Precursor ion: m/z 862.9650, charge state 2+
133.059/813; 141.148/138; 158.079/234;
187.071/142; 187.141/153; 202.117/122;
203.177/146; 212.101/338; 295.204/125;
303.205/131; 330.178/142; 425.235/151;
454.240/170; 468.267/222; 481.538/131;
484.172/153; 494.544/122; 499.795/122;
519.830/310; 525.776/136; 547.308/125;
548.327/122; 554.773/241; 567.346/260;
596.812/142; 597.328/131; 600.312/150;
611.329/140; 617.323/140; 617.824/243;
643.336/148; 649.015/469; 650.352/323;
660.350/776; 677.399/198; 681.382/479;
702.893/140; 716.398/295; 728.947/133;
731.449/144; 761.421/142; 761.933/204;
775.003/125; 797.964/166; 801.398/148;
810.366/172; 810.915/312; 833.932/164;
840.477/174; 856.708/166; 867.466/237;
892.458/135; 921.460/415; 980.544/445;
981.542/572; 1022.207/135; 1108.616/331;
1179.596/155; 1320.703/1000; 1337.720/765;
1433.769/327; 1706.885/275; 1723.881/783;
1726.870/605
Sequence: [iTRAQ8plex]-YVNWIQQTIAAN
How sure: 0.99
Competing matches: none
Theoretical neutral mass: 1723.9200 Da; Mass error: -2.7 ppm
Ions assigned: 133.059 = y1, 187.071 = y2-NH3, 468.267 = b1, 567.346 = b2, 617.323 = y6, 681.382 = b3, 867.466 = b4, 980.544 = b5, 1108.616 = b6, 1320.703 = b8-NH3, 1337.720 = b8, 1433.769 = b9-NH3

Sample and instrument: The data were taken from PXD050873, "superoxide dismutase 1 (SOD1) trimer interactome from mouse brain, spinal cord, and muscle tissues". organism=Mus musculus. The study seeks proteins that bind SOD1 oligomers (trimers) in mouse tissues. Purified SOD1 proteins were coupled to magnetic beads and used as bait in pull-downs from wild-type mouse brain, spinal cord and skeletal muscle lysates, and bound proteins were identified by mass spectrometry; the runs here cover spinal cord and skeletal muscle pull-downs with two SOD1 mutant baits. The peptides result from digestion with trypsin. The instrument used was 5800 TOF/TOF.